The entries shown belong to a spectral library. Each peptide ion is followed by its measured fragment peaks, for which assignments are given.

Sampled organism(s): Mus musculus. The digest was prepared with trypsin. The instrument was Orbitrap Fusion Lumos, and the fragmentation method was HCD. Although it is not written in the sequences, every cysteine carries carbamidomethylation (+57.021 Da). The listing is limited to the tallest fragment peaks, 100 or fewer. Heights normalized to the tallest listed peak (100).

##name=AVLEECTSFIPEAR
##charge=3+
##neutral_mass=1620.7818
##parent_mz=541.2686
	120.080;33.1% "imm F"
	129.102;3.1%
	136.075;3.8%
	143.117;17.5% "a2"
	147.112;1.4%
	158.091;2.0% "y1-NH3"
	159.077;1.7%
	159.091;4.4%
	171.112;11.7% "b2"
	173.127;1.5%
	173.488;17.9%
	173.507;5.6%
	175.118;11.1% "y1"
	178.052;4.7%
	186.089;1.7%
	199.107;4.3% "internal PE-CO"
	199.179;6.2%
	210.023;4.8%
	211.009;2.1%
	213.158;1.8% "internal VL"
	215.138;3.4% "internal LE-CO"
	227.102;3.4% "internal PE"
	231.112;5.4%
	233.163;11.7% "internal FI-CO"
	236.628;16.3% "y4 2+"
	237.629;1.8%
	243.133;7.2% "internal LE"
	246.129;2.1%
	246.155;31.2% "y2"
	249.122;16.5%
	249.154;2.5%
	259.107;4.4%
	260.200;1.8%
	261.159;19.5% "internal FI"
	275.050;1.8%
	277.117;13.6%
	281.148;8.4%
	289.161;2.5%
	291.044;11.0%
	315.168;2.0%
	331.074;9.8%
	343.174;2.2%
	344.195;2.1%
	360.195;2.5%
	372.185;8.5%
	375.198;6.7% "y3"
	390.201;5.2%
	455.228;6.5% "y4-NH3"
	472.171;2.2%
	472.252;100.0% "y4"
	491.239;10.7%
	493.238;2.7%
	508.062;1.7%
	514.284;2.2%
	524.244;2.3%
	532.288;3.4%
	578.272;39.6%
	585.335;11.2% "y5"
	588.251;2.3%
	691.357;27.2%
	697.281;3.7%
	699.286;4.3%
	702.297;3.2%
	720.894;2.5%
	732.405;16.9% "y6"
	804.439;13.8%
	819.435;6.9% "y7"
	872.371;3.3% "b8-H2O"
	920.487;3.4% "y8"
	1260.210;1.9%
Assignment confidence: 99%

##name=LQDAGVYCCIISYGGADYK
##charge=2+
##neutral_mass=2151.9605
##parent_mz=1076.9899
	120.398;5.1%
	120.465;5.3%
	123.920;5.1%
	131.118;9.5%
	138.055;6.2%
	173.497;100.0%
	175.117;12.6%
	210.025;9.5%
	228.133;9.4% "internal AGV"
	242.150;21.4% "b2"
	244.092;25.7% "internal DAG"
	246.033;8.0%
	273.133;32.8%
	301.129;57.7%
	310.175;14.7% "y2"
	343.161;15.6% "internal DAGV"
	355.126;10.3%
	357.175;25.0% "b3"
	426.197;15.7%
	430.187;25.3%
	454.194;11.2%
	491.219;24.4%
	531.607;8.5%
	559.010;10.3%
	576.266;8.4%
	584.624;8.6%
	606.240;13.3%
	610.282;43.6% "y6"
	705.320;11.6%
	773.348;23.6% "y7"
	860.379;64.7% "y8"
	934.445;12.1%
	951.457;22.4%
	973.463;23.1% "y9"
	1068.008;14.1%
	1068.519;39.6%
	1069.004;14.9%
	1234.633;17.5%
	1246.582;15.2% "y11"
	1406.606;11.1% "y12"
	1569.668;13.4% "y13"
	1570.694;15.8%
	1946.743;10.9%
Assignment confidence: 99%

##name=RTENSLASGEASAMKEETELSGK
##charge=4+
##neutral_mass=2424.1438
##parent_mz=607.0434
	129.102;5.6% "y1-H2O"
	130.086;1.6% "y1-NH3"
	136.075;2.8%
	145.061;1.6%
	147.112;3.4% "y1"
	172.072;1.7%
	173.055;1.3%
	173.128;13.5%
	173.492;11.2%
	178.052;4.9%
	186.087;1.6%
	187.144;1.7%
	190.082;2.5%
	201.123;16.4%
	204.134;2.1% "y2"
	207.114;1.3%
	210.025;2.3%
	214.117;1.4%
	215.139;1.9%
	226.118;8.1%
	229.117;7.7%
	254.116;1.5%
	260.197;3.6%
	291.164;2.6% "y3"
	297.154;1.8%
	301.113;1.6%
	335.678;1.2%
	340.122;1.4%
	347.231;1.3%
	358.140;1.5%
	392.154;1.5%
	393.294;1.7%
	397.137;1.3%
	474.257;2.9%
	476.270;1.8%
	484.776;1.7%
	485.265;6.5%
	493.273;1.3%
	493.780;100.0%
	496.461;1.3%
	501.243;2.7% "b4"
	507.256;1.5%
	543.353;1.6%
	543.943;1.5%
	544.273;2.9%
	546.324;2.2%
	558.269;2.5%
	560.278;2.5% "a5"
	570.257;5.5% "b5-H2O"
	570.736;2.6%
	588.274;15.0% "b5"
	601.625;3.9%
	626.808;1.6%
	636.336;1.3%
	647.317;1.3%
	654.302;1.4%
	655.314;2.6% "y12 2+"
	673.368;1.5% "a6"
	674.380;4.5%
	681.822;1.5% "y13-H2O 2+"
	690.398;2.1%
	690.841;3.3% "y13 2+"
	701.361;7.1% "b6"
	719.856;1.4%
	726.372;4.5%
	727.365;3.4%
	731.876;3.5%
	741.447;3.2%
	751.371;1.4%
	755.364;1.9% "y14 2+"
	755.845;1.7%
	756.363;1.9%
	760.384;10.2%
	760.887;10.5%
	761.439;13.0%
	763.378;1.8% "y7"
	772.395;2.3% "b7"
	773.412;1.7%
	779.370;3.2%
	783.873;4.0% "y15 2+"
	787.475;1.9%
	816.409;1.7%
	822.400;3.5%
	827.387;7.1% "y16 2+"
	853.899;3.6% "y17-H2O 2+"
	856.461;1.3%
	857.475;1.8%
	862.907;5.7% "y17 2+"
	863.411;7.0% "y17 2+ iso1"
	872.482;1.5%
	874.507;2.0%
	889.499;4.0%
	892.430;1.9% "y8"
	926.440;1.8%
	978.484;2.0%
	986.556;24.4%
	999.458;2.6%
	1013.464;13.2%
	1115.552;2.4%
	1203.380;1.5%
Assignment confidence: 99%

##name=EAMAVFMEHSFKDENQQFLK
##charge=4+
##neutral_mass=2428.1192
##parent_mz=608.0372
	120.080;50.8% "imm F"
	129.101;31.8% "y1-H2O"
	130.086;12.8% "y1-NH3"
	133.042;12.6%
	136.075;13.7%
	143.117;37.6% "internal AV-CO"
	147.112;28.1% "y1"
	155.081;16.6%
	171.112;14.2% "internal AV"
	173.091;28.9% "a2"
	173.481;9.9%
	173.500;37.4%
	175.089;21.3% "internal AM-CO"
	178.053;6.9%
	183.075;13.6% "b2-H2O"
	187.144;6.0%
	201.086;18.2% "b2"
	203.084;29.2% "internal AM"
	203.117;11.2%
	210.026;7.3%
	215.138;28.0%
	217.136;14.6%
	219.148;17.6% "internal VF-CO"
	228.134;8.9%
	238.118;12.4%
	240.133;8.3%
	245.131;19.5%
	247.143;9.7% "internal VF"
	251.121;21.4%
	260.196;14.1% "y2"
	281.099;10.2%
	302.152;9.9% "internal MAV"
	314.116;89.2% "b3-H2O"
	318.180;7.5% "internal AVF"
	328.223;28.5%
	332.127;6.5% "b3"
	347.229;12.3%
	357.160;11.6%
	385.154;35.1% "b4-H2O"
	394.183;10.3%
	407.264;9.8% "y3"
	459.266;6.6%
	476.270;10.9%
	501.291;17.5%
	507.921;8.8%
	550.607;6.1% "y13 3+"
	574.354;5.9%
	589.357;19.1%
	594.283;15.8% "y14 3+"
	594.616;19.2% "y14 3+ iso1"
	632.252;8.0%
	637.970;7.6%
	643.306;59.6% "y15 3+"
	643.641;100.0% "y15 3+ iso1"
	648.841;6.7% "y10 2+"
	663.371;6.2% "y5"
	670.322;6.4%
	676.331;25.0% "y16 3+"
	687.443;6.7%
	692.351;16.6% "y11 2+"
	698.339;11.4%
	700.008;20.3% "y17 3+"
	709.379;7.8%
	716.351;14.6%
	717.344;7.0%
	718.392;13.1%
	723.336;11.5%
	729.751;6.5%
	744.018;9.3%
	752.373;9.5% "y12-NH3 2+"
	752.834;7.0%
	753.321;6.5% "b13-H2O 2+"
	760.879;44.8% "y12 2+"
	767.906;7.4%
	777.427;12.3% "y6"
	811.418;6.3%
	816.398;17.0% "y13-H2O 2+"
	825.400;30.0% "y13 2+"
	825.903;37.2% "y13 2+ iso1"
	826.861;6.8% "b14 2+"
	832.441;26.1%
	834.854;6.8%
	882.407;6.9% "y14-NH3 2+"
	882.902;10.1% "y14-NH3 2+ iso1"
	890.920;62.5% "y14 2+"
	906.461;8.1% "y7"
	955.952;10.4% "y15-NH3 2+"
	964.455;80.1% "y15 2+"
	969.454;9.0%
	975.454;9.7%
	987.569;7.7%
	992.476;16.2%
	1001.579;5.9%
	1013.995;14.9% "y16 2+"
	1021.497;15.1% "y8"
	1049.504;11.3% "y17 2+"
	1073.565;7.2%
	1149.580;7.5% "y9"
	1296.657;5.9% "y10"
	1383.675;7.4% "y11"
Assignment confidence: 99%